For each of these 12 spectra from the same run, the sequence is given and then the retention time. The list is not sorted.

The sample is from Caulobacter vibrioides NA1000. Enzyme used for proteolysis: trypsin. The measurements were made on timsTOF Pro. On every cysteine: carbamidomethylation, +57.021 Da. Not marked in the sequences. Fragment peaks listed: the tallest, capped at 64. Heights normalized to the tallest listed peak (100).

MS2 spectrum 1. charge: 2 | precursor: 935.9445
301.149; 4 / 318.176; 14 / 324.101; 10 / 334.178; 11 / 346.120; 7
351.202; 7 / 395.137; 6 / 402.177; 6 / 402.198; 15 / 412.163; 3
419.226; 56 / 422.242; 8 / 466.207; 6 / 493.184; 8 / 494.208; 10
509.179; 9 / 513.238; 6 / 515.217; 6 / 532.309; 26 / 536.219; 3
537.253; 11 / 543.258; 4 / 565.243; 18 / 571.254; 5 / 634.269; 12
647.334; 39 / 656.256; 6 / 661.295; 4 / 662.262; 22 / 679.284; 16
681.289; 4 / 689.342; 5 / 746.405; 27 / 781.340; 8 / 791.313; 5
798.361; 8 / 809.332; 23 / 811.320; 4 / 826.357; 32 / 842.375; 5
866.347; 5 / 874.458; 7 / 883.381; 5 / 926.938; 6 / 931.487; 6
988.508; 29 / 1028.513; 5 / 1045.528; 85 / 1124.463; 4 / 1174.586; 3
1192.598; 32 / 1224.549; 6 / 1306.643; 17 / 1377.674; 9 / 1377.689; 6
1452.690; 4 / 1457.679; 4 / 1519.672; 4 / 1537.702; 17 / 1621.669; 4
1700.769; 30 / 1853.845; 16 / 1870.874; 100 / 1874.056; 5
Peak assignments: 1870.874 [p+]; 1045.528 [y11+]; 419.226 [y4+]; 647.334 [y6+]; 1192.598 [y12+]; 826.357 [b7+]; 1700.769 [y16+]; 988.508 [y10+]; 746.405 [y7+]; 532.309 [y5+]; 809.332 [b7-NH3+]; 662.262 [b6-NH3+]; 565.243 [b5+]; 1306.643 [y13+]; 1537.702 [y15+]; 679.284 [b6+]; 402.198 [y4-NH3+]; 318.176 [y3+]; 537.253 [a5+]; 334.178 [b3+]; 324.101 [int YC]; 494.208 [b4+]; 1377.674 [y14+]; 509.179 [int YCAN]; 798.361 [a7+]; 493.184 [int CANF]; 346.120 [int CAN]; 874.458 [y8+]; 926.938 [p-H2O++]; 931.487 [y9+]; 395.137 [int YCA]; 1224.549 [b12+]; 883.381 [b8+]; 1028.513 [y11-NH3+]; 842.375 [y16-NH3++]; 866.347 [b8-NH3+]; 689.342 [y14++]; 301.149 [y3-NH3+]; 1174.586 [y12-H2O+]
Best hit: GLYCANFGGGQVDITNGK (confidence 99%)
Eluted at 35.2 min

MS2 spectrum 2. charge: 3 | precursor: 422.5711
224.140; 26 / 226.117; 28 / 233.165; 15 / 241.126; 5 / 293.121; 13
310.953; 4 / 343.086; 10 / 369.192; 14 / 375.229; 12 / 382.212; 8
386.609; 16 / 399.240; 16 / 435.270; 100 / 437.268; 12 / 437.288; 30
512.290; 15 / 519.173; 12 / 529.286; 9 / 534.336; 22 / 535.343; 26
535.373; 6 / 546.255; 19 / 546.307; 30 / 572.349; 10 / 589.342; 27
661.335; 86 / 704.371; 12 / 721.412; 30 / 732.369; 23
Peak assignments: 435.270 [y3+]; 661.335 [b5+]; 546.307 [b4+]; 732.369 [b6+]; 534.336 [y4+]; 399.240 [b3+]; 704.371 [a6+]; 529.286 [b4-NH3+]; 382.212 [b3-NH3+]
Best hit: RELFDAVFLR (confidence 99%)
Eluted at 40.0 min

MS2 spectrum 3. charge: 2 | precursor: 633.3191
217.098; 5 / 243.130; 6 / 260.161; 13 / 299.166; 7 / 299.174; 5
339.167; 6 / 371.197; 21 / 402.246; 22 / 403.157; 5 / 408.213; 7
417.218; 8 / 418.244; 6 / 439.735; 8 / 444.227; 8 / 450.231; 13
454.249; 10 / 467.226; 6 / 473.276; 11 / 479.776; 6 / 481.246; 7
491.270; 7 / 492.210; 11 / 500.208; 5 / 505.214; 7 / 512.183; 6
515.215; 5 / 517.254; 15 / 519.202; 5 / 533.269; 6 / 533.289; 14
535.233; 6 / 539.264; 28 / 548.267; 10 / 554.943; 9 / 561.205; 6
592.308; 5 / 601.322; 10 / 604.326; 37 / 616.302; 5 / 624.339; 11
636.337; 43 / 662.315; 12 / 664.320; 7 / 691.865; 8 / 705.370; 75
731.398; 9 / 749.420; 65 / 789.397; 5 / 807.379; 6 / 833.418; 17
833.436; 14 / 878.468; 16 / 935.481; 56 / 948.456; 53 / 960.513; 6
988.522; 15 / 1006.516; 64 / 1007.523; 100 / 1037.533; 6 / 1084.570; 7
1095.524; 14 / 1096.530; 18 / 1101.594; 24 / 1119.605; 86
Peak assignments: 705.370 [y7+]; 948.456 [y9+]; 604.326 [y6+]; 539.264 [y10-H2O++]; 402.246 [y4+]; 1096.530 [y10+ isotope]; 533.289 [y5+]; 1095.524 [y10+]; 833.436 [y8+]; 662.315 [b6+]; 492.210 [int FDQT]; 548.267 [y10++]; 417.218 [y8++]; 408.213 [y8-H2O++]
Best hit: AVFDQTAMGVAR (confidence 99%)
Eluted at 31.9 min

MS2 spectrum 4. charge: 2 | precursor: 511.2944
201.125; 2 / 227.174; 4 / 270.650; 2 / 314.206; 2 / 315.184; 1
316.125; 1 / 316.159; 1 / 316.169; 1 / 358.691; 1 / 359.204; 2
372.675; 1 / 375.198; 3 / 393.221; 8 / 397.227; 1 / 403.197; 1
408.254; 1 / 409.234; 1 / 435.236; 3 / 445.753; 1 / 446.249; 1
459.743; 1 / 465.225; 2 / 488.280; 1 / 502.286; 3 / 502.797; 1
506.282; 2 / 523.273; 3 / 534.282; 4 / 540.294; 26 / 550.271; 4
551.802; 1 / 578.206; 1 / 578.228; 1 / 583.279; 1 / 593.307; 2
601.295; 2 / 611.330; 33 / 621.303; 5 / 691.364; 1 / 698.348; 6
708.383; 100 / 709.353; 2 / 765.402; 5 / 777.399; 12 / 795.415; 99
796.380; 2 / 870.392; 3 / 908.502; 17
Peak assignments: 708.383 [y6+]; 795.415 [y7+]; 611.330 [y5+]; 540.294 [y4+]; 908.502 [y8+]; 777.399 [y7-H2O+]; 393.221 [y3+]; 227.174 [b2+]; 523.273 [y4-NH3+]; 502.286 [p-H2O++]; 314.206 [b3+]; 201.125 [int LS]; 270.650 [y4++]; 691.364 [y6-NH3+]; 403.197 [int SPAF]; 445.753 [y8-H2O++]
Best hit: ILSPAFFAR (confidence 99%)
Eluted at 39.1 min

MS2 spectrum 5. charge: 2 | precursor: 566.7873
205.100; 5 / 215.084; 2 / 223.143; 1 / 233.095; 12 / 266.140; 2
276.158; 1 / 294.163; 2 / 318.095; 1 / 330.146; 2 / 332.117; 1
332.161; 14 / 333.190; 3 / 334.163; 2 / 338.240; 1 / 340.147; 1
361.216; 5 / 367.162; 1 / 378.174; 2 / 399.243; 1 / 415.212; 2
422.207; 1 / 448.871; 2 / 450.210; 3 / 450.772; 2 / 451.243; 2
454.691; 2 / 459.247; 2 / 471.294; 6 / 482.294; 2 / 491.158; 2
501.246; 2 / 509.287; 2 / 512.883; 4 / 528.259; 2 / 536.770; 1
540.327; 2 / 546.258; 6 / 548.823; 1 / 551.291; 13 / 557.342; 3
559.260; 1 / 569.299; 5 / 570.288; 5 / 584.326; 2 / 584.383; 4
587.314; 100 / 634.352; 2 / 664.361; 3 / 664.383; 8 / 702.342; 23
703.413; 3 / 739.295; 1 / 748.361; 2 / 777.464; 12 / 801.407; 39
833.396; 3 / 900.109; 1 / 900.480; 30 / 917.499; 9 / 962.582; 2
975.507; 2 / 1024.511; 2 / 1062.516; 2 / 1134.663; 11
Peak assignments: 587.314 [y5+]; 801.407 [y7+]; 900.480 [y8+]; 702.342 [y6+]; 332.161 [b3+]; 233.095 [b2+]; 546.258 [b5+]; 361.216 [y3+]; 570.288 [y5-NH3+]; 205.100 [a2+]; 569.299 [y5-H2O+]; 294.163 [y5++]; 215.084 [b2-H2O+]
Best hit: TMVVDPESVR (confidence 99%)
Eluted at 28.8 min

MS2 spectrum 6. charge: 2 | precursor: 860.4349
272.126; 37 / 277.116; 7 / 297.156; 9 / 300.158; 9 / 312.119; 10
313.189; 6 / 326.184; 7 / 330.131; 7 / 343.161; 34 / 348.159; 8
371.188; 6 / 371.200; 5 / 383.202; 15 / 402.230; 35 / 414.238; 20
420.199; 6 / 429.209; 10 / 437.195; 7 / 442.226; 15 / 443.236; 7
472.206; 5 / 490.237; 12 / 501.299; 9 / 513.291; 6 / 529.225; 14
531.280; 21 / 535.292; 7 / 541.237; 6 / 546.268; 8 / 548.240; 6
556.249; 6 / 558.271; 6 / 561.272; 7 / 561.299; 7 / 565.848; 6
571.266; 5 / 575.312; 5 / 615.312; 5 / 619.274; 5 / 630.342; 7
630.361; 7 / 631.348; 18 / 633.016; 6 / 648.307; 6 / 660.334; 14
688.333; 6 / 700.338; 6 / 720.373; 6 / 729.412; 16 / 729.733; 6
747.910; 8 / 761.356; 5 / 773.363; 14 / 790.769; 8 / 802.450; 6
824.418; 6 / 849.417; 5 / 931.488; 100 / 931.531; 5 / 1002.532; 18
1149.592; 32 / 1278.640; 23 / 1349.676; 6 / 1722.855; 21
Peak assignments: 931.488 [y9+]; 402.230 [y4+]; 343.161 [int AAEA]; 1149.592 [y11+]; 1278.640 [y12+]; 531.280 [y5+]; 1002.532 [y10+]; 729.412 [y7+]; 442.226 [b5+]; 630.342 [y6+]; 371.188 [b4+]; 700.338 [b7-H2O+]; 1349.676 [y13+]; 571.266 [b6+]; 575.312 [y11++]
Best hit: VAAEAEFAAMVVETGPK (confidence 99%)
Eluted at 41.5 min

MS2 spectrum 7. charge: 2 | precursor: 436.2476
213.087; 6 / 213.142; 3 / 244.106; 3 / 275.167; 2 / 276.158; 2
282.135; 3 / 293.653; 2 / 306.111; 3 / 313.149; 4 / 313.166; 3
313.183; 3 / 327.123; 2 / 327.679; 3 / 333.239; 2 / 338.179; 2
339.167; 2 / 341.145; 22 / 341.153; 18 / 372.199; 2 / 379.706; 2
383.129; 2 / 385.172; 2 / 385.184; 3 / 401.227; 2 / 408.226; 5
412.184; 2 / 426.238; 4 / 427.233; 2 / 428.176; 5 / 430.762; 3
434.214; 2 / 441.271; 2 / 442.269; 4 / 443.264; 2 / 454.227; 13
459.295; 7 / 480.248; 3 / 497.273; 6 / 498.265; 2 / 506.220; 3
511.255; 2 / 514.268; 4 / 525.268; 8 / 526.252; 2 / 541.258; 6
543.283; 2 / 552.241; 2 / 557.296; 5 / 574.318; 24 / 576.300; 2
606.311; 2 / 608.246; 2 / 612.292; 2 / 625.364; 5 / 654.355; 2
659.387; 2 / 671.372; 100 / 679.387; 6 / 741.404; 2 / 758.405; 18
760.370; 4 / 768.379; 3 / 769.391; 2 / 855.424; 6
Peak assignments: 671.372 [y6+]; 574.318 [y5+]; 341.145 [int PDQ]; 758.405 [y7+]; 454.227 [int PDQL]; 525.268 [int PDQLA]; 459.295 [y4+]; 541.258 [b5+]; 213.087 [int PD]; 428.176 [int SPDQ]; 557.296 [y5-NH3+]; 442.269 [y4-NH3+]; 327.679 [y6-NH3++]; 379.706 [y7++]
Best hit: LSPDQLAK (confidence 99%)
Eluted at 23.9 min

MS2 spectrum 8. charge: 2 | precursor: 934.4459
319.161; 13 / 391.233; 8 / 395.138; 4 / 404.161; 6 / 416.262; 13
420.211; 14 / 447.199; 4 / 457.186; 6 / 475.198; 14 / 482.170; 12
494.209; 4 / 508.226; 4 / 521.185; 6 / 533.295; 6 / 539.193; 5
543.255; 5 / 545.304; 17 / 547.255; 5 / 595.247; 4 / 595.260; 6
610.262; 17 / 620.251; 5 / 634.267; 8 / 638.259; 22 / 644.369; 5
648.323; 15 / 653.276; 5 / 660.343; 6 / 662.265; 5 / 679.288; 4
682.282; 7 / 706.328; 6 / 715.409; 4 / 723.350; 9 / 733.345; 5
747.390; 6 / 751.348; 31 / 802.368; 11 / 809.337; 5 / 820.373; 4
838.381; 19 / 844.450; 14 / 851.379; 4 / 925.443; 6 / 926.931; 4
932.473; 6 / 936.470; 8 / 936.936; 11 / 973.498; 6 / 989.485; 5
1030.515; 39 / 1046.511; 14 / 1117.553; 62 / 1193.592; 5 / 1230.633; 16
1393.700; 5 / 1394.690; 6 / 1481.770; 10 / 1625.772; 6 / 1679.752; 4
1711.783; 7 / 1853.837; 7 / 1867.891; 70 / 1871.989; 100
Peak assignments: 1867.891 [p+]; 1117.553 [y10+]; 1030.515 [y9+]; 751.348 [b7+]; 638.259 [b6+]; 838.381 [b8+]; 610.262 [a6+]; 545.304 [y4+]; 1230.633 [y11+]; 844.450 [y7+]; 475.198 [b5+]; 416.262 [y3+]; 482.170 [int SCAY]; 723.350 [a7+]; 1711.783 [y15+]; 404.161 [b4+]; 457.186 [b5-H2O+]; 925.443 [p-H2O++]; 973.498 [y8+]; 620.251 [b6-H2O+]; 1393.700 [y12+]; 733.345 [b7-H2O+]; 644.369 [y5+]; 715.409 [y6+]; 447.199 [a5+]; 395.138 [int CAY]; 820.373 [b8-H2O+]; 508.226 [int CAYI]
Best hit: GVSCAYISGEEAVEQIR (confidence 99%)
Eluted at 35.6 min

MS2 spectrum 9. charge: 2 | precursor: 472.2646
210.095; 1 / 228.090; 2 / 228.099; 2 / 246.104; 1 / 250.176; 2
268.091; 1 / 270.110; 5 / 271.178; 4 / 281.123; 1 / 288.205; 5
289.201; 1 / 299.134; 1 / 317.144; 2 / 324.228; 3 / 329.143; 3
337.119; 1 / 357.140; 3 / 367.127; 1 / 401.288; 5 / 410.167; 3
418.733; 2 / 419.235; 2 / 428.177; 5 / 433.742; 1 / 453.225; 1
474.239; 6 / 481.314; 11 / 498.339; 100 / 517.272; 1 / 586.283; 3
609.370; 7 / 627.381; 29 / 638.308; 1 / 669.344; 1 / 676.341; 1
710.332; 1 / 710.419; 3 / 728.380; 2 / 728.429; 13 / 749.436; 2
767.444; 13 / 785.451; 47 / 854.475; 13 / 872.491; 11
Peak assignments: 498.339 [y4+]; 785.451 [y7+]; 627.381 [y5+]; 854.475 [y8-H2O+]; 767.444 [y7-H2O+]; 728.429 [y6+]; 481.314 [y4-NH3+]; 872.491 [y8+]; 609.370 [y5-H2O+]; 428.177 [b5-H2O+]; 288.205 [y2+]; 401.288 [y3+]; 271.178 [y2-NH3+]; 710.419 [y6-H2O+]; 324.228 [int PLI]; 317.144 [b4+]; 638.308 [b7-H2O+]; 299.134 [b4-H2O+]
Best hit: ASGTEPLIR (confidence 99%)
Eluted at 23.4 min

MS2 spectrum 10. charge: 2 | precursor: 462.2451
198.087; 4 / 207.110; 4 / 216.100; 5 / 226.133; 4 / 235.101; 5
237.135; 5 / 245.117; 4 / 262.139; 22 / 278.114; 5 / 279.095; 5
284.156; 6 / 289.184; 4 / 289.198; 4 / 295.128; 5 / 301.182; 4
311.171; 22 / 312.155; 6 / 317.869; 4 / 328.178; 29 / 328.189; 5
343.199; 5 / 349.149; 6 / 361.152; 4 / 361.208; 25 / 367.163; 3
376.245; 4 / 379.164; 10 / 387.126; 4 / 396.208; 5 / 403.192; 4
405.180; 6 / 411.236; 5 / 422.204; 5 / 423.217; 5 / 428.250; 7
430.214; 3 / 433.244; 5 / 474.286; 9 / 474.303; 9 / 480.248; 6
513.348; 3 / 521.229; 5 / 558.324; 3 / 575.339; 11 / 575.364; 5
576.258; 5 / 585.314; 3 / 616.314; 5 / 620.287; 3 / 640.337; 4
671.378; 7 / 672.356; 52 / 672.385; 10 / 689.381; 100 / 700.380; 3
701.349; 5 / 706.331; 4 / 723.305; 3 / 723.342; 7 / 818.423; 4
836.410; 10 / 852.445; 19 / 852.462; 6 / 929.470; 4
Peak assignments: 689.381 [y6+]; 672.356 [y6-NH3+]; 361.208 [y3+]; 262.139 [y2+]; 852.445 [y7+]; 575.339 [y5+]; 474.286 [y4+]; 428.250 [int NTLV]; 349.149 [b3+]; 343.199 [y3-H2O+]; 278.114 [int YN]; 207.110 [a2+]
Best hit: AYNTLVDK (confidence 99%)
Eluted at 21.6 min

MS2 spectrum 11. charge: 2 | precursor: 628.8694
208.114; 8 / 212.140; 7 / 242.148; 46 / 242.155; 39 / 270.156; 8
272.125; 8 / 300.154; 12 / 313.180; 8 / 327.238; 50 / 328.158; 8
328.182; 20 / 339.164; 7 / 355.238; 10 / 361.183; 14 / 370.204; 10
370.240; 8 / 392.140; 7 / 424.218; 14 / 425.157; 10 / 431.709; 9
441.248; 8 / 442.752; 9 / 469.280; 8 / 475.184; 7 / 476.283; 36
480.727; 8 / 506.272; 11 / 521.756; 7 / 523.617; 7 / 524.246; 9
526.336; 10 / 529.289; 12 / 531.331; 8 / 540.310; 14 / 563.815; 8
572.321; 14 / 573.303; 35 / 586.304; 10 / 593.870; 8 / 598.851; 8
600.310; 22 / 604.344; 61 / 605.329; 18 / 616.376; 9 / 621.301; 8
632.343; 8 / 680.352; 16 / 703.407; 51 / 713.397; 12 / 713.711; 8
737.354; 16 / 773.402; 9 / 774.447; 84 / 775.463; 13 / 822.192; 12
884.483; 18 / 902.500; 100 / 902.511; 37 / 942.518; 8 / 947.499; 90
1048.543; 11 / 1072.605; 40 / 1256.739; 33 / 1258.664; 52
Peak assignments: 902.500 [y8+]; 774.447 [y7+]; 604.344 [y5+]; 703.407 [y6+]; 327.238 [a4+]; 242.148 [b3+]; 1072.605 [y10+]; 476.283 [y4+]; 884.483 [y8-H2O+]; 572.321 [y11++]; 355.238 [b4+]; 370.204 [int AGIQ]; 442.752 [y8-H2O++]; 563.815 [y11-NH3++]
Best hit: LAGIQAVQTLSR (confidence 99%)
Further peaks fit a co-eluting peptide: IPTPINVYGER, charge 2, m/z 629.84; its peaks: 361.183 [y3+]; 524.246 [y4+]; 737.354 [y6+]; 1048.543 [y9+]
Eluted at 34.8 min

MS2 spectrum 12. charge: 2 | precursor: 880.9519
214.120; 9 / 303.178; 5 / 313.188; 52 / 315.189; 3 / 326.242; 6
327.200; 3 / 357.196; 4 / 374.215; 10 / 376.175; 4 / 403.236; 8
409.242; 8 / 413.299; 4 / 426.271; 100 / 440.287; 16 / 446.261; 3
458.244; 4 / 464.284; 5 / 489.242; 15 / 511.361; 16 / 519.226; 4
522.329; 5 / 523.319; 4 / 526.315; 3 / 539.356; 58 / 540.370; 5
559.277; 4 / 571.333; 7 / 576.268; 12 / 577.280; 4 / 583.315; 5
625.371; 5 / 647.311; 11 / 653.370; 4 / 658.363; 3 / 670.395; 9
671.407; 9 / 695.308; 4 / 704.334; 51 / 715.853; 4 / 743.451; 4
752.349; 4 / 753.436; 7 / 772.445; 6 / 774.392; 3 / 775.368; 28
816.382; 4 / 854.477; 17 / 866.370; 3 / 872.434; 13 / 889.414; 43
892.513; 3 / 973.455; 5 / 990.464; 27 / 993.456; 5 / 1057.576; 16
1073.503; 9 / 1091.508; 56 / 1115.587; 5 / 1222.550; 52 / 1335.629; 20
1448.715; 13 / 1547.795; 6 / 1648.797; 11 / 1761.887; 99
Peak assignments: 426.271 [b4+]; 539.356 [b5+]; 1091.508 [y11+]; 1222.550 [y12+]; 313.188 [b3+]; 704.334 [y7+]; 889.414 [y9+]; 775.368 [y8+]; 990.464 [y10+]; 1335.629 [y13+]; 854.477 [b8-H2O+]; 511.361 [a5+]; 1057.576 [b10+]; 489.242 [y4+]; 872.434 [p-NH3++]; 1448.715 [y14+]; 576.268 [y5+]; 647.311 [y6+]; 374.215 [y3+]; 214.120 [b2+]; 670.395 [b6+]; 1073.503 [y11-H2O+]; 409.242 [b4-NH3+]; 753.436 [b7-H2O+]; 326.242 [int VLI]; 1547.795 [y15+]; 522.329 [b5-NH3+]; 303.178 [y2+]; 653.370 [b6-NH3+]; 715.853 [y14-H2O++]; 774.392 [y15++]
Best hit: NVVLIMTTNAGASDAQR (confidence 99%)
Eluted at 35.7 min